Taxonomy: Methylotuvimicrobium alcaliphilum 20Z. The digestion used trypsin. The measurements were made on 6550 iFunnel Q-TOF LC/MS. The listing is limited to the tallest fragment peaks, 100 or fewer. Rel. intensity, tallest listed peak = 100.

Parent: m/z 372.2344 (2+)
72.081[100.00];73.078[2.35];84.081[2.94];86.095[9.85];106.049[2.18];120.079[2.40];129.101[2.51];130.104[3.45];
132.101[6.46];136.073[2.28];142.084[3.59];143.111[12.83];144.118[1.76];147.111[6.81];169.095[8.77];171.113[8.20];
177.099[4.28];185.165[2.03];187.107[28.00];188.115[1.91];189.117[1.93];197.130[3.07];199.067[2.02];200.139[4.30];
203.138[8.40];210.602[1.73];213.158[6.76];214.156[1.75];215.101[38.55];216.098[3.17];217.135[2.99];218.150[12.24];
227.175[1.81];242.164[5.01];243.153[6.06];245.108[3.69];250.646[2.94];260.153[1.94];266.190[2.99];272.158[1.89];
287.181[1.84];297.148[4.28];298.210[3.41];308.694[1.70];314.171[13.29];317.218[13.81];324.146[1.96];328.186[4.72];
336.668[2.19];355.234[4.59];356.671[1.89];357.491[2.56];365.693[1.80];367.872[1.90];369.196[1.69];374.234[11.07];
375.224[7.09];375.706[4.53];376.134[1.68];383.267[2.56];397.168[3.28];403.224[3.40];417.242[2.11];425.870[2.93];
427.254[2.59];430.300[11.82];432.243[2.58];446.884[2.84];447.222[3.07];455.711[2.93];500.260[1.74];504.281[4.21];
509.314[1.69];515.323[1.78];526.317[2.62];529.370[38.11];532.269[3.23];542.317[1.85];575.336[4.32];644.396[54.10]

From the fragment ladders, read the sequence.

From precursor m/z 372.2344 and charge 2+, the neutral mass comes to 742.454 Da.

Start at 19.018 (water plus a proton) and follow the y series from the C-terminus:
y1 147.111: +128.093 = K
y2 218.150: +71.039 = A
y3 317.218: +99.068 = V
y4 430.300: +113.082 = L/I
y5 529.370: +99.070 = V
y6 644.396: +115.026 = D
From the final y ion to the whole peptide (MH+): 99.07 = V

From a start of one proton (1.007), the b ions read from the N-terminal end:
b2 215.101: +214.094 = possibly D + V
b3 314.171: +99.070 = V
b4 427.254: +113.083 = L/I
b5 526.317: +99.063 = V
Between the last b ion and the whole peptide (MH+ - H2O): 199.13 = possibly A + K

Match = VDVIVAK, mass (calc.) = 742.459 Da. These steps cannot tell L from I.

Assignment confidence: near certain
Marked peaks: {"147.11": "y1", "218.15": "y2", "317.22": "y3", "430.30": "y4", "529.37": "y5", "644.40": "y6", "215.10": "b2", "314.17": "b3", "427.25": "b4", "526.32": "b5", "129.10": "y1-18", "200.14": "y2-18", "187.11": "a2", "171.11": "int. VA", "185.17": "int. VI-28", "213.16": "int. VI", "328.19": "int. DVI", "383.27": "int. VIVA", "72.08": "imm V", "84.08": "imm K-17", "86.10": "imm L/I"}